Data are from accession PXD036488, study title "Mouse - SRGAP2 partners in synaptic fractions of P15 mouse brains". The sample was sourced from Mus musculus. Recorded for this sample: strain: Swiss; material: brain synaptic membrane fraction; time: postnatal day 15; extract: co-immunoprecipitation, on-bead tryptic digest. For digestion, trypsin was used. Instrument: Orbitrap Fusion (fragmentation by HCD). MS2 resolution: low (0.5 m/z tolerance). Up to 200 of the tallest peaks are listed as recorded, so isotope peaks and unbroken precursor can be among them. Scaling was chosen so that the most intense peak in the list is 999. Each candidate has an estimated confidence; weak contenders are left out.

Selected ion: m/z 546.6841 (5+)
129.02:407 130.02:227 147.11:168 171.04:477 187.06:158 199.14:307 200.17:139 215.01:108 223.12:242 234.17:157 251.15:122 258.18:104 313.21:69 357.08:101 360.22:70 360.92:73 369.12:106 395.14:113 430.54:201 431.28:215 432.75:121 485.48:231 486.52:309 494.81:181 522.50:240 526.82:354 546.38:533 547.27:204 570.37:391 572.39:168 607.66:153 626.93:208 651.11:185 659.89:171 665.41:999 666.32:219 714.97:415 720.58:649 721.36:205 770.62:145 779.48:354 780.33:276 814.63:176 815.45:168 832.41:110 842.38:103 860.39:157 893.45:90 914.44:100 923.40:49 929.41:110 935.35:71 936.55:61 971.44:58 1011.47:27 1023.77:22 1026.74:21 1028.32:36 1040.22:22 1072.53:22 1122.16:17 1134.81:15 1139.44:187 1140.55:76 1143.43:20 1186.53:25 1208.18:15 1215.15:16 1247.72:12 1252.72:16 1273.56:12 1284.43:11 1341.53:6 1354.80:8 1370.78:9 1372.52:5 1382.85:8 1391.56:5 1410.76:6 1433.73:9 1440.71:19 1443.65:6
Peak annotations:
147.11,y1
234.17,y2
395.14,y7^2
860.39,y8
494.81,y9^2
1072.53,b8
1143.43,b9
607.66,b10^2
665.41,b11^2
714.97,b12^2
779.48,b13^2
129.02,y1-18
842.38,y8-18
770.62,b13-18^2
1186.53,a10
572.39,b9^2 or y5-18
Proposed peptide: YERELMLHAADVEALQAAKEQVSK, 99%
Explained intensity: 29%; Bond coverage: 11 of 23; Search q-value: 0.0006